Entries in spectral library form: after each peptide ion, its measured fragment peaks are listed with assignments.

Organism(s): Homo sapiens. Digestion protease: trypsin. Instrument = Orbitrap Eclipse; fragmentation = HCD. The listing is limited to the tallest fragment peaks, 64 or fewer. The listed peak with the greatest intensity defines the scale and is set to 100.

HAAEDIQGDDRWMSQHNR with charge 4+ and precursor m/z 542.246
BEGIN PEAKS
m/z=129.101 | int=95
m/z=130.085 | int=14
m/z=147.111 | int=23
m/z=175.117 | int=15 | ann=y1
m/z=181.106 | int=9 | ann=a2
m/z=181.559 | int=10
m/z=209.101 | int=35 | ann=b2
m/z=210.023 | int=22
m/z=211.142 | int=13
m/z=240.133 | int=18
m/z=242.185 | int=11
m/z=258.144 | int=17
m/z=276.157 | int=8
m/z=300.190 | int=23
m/z=364.232 | int=10
m/z=371.231 | int=9
m/z=389.237 | int=14
m/z=409.182 | int=18 | ann=b4
m/z=426.211 | int=13
m/z=499.225 | int=8
m/z=502.321 | int=9
m/z=504.554 | int=9
m/z=505.217 | int=11
m/z=505.560 | int=28
m/z=506.192 | int=9 | ann=b5-H2O
m/z=524.209 | int=100 | ann=b5
m/z=537.251 | int=27 | ann=y4-NH3
m/z=537.990 | int=14 | ann=parent-NH3^4+
m/z=538.232 | int=15 | ann=b14^3+
m/z=554.272 | int=9 | ann=y4
m/z=557.770 | int=12 | ann=y8^2+
m/z=558.263 | int=10
m/z=599.371 | int=54
m/z=606.269 | int=11 | ann=y9-H2O^2+
m/z=609.297 | int=9 | ann=a6
m/z=615.279 | int=30 | ann=y9^2+
m/z=620.276 | int=8
m/z=629.270 | int=16
m/z=637.292 | int=28 | ann=b6
m/z=638.306 | int=11
m/z=641.304 | int=14 | ann=y5
m/z=672.799 | int=9 | ann=y10^2+
m/z=673.289 | int=9
m/z=676.798 | int=11
m/z=684.785 | int=44
m/z=692.811 | int=10
m/z=693.787 | int=87
m/z=701.304 | int=91 | ann=y11^2+
m/z=707.315 | int=7
m/z=727.411 | int=8
m/z=741.321 | int=25
m/z=748.310 | int=9
m/z=749.328 | int=8
m/z=756.342 | int=8 | ann=y12-H2O^2+
m/z=756.817 | int=55 | ann=y12-NH3^2+
m/z=757.832 | int=80
m/z=758.316 | int=8
m/z=765.330 | int=50 | ann=y12^2+
m/z=788.221 | int=8
m/z=808.411 | int=9
m/z=820.386 | int=8
m/z=901.284 | int=21
m/z=958.441 | int=7 | ann=y7
m/z=1029.371 | int=17
END PEAKS
Estimated probability: 0.99

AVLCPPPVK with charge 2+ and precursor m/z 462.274
BEGIN PEAKS
m/z=120.079 | int=9
m/z=126.054 | int=3
m/z=127.085 | int=7
m/z=129.101 | int=31
m/z=130.084 | int=5 | ann=y1-NH3
m/z=136.074 | int=3
m/z=143.116 | int=83 | ann=a2
m/z=147.111 | int=10 | ann=y1
m/z=155.080 | int=3
m/z=157.095 | int=6
m/z=159.092 | int=3
m/z=169.131 | int=4
m/z=171.111 | int=42 | ann=b2
m/z=173.091 | int=5
m/z=175.087 | int=5
m/z=175.118 | int=6
m/z=176.018 | int=3
m/z=178.052 | int=3
m/z=181.541 | int=4
m/z=181.579 | int=3
m/z=185.164 | int=5
m/z=189.104 | int=10
m/z=195.113 | int=5 | ann=int(PP)
m/z=197.129 | int=3 | ann=int(PV)
m/z=201.068 | int=3 | ann=int(CP)
m/z=210.024 | int=10
m/z=213.158 | int=3
m/z=217.099 | int=17
m/z=219.148 | int=4
m/z=239.172 | int=3
m/z=247.144 | int=3
m/z=249.984 | int=3
m/z=269.172 | int=24 | ann=y5^2+
m/z=278.151 | int=3
m/z=284.196 | int=6 | ann=b3
m/z=291.167 | int=5
m/z=294.177 | int=3
m/z=312.192 | int=6
m/z=343.236 | int=15 | ann=y3
m/z=359.026 | int=6
m/z=361.194 | int=3
m/z=387.207 | int=3 | ann=b4
m/z=391.238 | int=5 | ann=int(PPPV)
m/z=405.236 | int=4
m/z=409.241 | int=4
m/z=422.283 | int=4
m/z=429.086 | int=4
m/z=440.288 | int=51 | ann=y4
m/z=444.158 | int=5
m/z=501.782 | int=3
m/z=519.328 | int=6
m/z=521.244 | int=5
m/z=537.342 | int=100 | ann=y5
m/z=560.242 | int=3
m/z=608.311 | int=3
m/z=640.352 | int=39 | ann=y6
m/z=668.313 | int=11
m/z=669.303 | int=4
m/z=722.382 | int=10
m/z=723.398 | int=3
m/z=735.427 | int=3
m/z=753.438 | int=51 | ann=y7
m/z=767.380 | int=12
m/z=772.467 | int=3
END PEAKS
Estimated probability: 0.99

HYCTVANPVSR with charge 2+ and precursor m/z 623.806
BEGIN PEAKS
m/z=129.065 | int=6
m/z=141.101 | int=6
m/z=155.117 | int=10
m/z=158.092 | int=7 | ann=y1-NH3
m/z=175.118 | int=38 | ann=y1
m/z=181.555 | int=10
m/z=183.113 | int=11
m/z=195.077 | int=10
m/z=199.106 | int=14
m/z=200.138 | int=83
m/z=210.025 | int=6
m/z=212.103 | int=17
m/z=213.086 | int=7
m/z=227.101 | int=11
m/z=228.132 | int=10
m/z=230.072 | int=8
m/z=230.114 | int=10
m/z=240.098 | int=11
m/z=241.082 | int=19
m/z=258.106 | int=7
m/z=273.135 | int=30 | ann=a2
m/z=298.103 | int=7
m/z=301.129 | int=32 | ann=b2
m/z=304.161 | int=30
m/z=350.115 | int=6
m/z=377.196 | int=18
m/z=417.245 | int=28
m/z=458.270 | int=8 | ann=y4
m/z=469.165 | int=7
m/z=470.162 | int=10
m/z=492.223 | int=6
m/z=501.206 | int=9
m/z=509.718 | int=83
m/z=530.332 | int=31
m/z=605.282 | int=7
m/z=605.771 | int=6
m/z=606.286 | int=7
m/z=614.287 | int=87
m/z=618.583 | int=6
m/z=643.348 | int=9 | ann=y6
m/z=645.363 | int=16
m/z=646.347 | int=6
m/z=677.310 | int=17
m/z=678.303 | int=6
m/z=698.249 | int=7
m/z=699.224 | int=14
m/z=701.331 | int=6
m/z=742.409 | int=8 | ann=y7
m/z=743.399 | int=7
m/z=759.397 | int=22
m/z=766.289 | int=5
m/z=792.336 | int=28
m/z=843.469 | int=10 | ann=y8
m/z=874.431 | int=10
m/z=875.420 | int=6
m/z=921.374 | int=24
m/z=931.437 | int=10
m/z=946.481 | int=57 | ann=y9
m/z=988.471 | int=51
m/z=990.491 | int=10
m/z=1018.429 | int=100
m/z=1109.543 | int=37 | ann=y10
m/z=1117.486 | int=7
m/z=1118.553 | int=5
END PEAKS
Estimated probability: 0.99